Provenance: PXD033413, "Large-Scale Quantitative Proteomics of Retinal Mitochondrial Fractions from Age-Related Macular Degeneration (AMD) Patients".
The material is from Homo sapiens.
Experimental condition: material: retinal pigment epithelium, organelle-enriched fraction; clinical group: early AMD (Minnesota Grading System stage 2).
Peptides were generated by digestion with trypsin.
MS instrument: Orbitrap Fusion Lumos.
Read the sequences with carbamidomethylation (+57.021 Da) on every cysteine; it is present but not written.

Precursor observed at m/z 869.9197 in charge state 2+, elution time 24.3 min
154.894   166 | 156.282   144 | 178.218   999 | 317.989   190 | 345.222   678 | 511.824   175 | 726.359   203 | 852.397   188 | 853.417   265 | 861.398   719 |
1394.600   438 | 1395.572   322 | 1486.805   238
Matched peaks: 345.222 y_3 +LGR, 853.417 y_7, 1394.600 b_11, 861.398 precursor-NH3++
Best match: RQETENKYETDLGR (60%)
Neutral mass: 1737.825 Da